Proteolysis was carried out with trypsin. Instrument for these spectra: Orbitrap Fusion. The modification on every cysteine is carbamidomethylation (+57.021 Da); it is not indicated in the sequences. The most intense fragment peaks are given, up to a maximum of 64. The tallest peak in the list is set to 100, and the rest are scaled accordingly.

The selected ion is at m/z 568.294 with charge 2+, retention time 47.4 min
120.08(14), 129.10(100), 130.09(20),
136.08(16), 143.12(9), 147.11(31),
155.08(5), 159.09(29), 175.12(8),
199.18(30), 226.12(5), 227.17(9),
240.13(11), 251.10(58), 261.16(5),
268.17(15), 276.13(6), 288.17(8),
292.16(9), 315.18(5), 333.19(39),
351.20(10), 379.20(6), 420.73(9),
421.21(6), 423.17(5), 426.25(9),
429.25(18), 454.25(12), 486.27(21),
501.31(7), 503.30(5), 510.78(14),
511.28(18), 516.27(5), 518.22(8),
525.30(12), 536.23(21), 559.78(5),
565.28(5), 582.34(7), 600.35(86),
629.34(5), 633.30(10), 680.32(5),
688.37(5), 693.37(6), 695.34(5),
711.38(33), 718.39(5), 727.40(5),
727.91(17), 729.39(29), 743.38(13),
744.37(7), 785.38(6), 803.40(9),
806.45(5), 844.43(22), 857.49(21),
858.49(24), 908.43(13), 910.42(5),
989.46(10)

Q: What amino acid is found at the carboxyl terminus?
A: Lysine, symbol K.

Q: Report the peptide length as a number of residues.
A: Peptide length = 9 residues.

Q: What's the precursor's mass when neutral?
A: Result 1134.573 Da; calc: (m/z − 1.00728) × 2.

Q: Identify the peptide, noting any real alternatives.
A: DYKEPGIWK
Conf.: 99%

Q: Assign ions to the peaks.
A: y1 147.11; y2 333.19; y4 503.30; y5 600.35; y6 729.39; y7 857.49; y7(2+) 429.25; y8(2+) 510.78; b4 536.23; b7 803.40; y1-H2O 129.10; y1-NH3 130.09; y2-H2O 315.18; y4-NH3 486.27; y5-NH3(2+) 292.16; y6-H2O 711.38; y7-NH3(2+) 420.73; b4-H2O 518.22; b7-H2O 785.38; a2 251.10; a3 379.20; precursor-NH3(2+) 559.78; int(PG) 155.08; int(PGI) 268.17; int(PGIW) 454.25; imm. Y 136.08; imm. W 159.09; y8(2+) 13C 511.28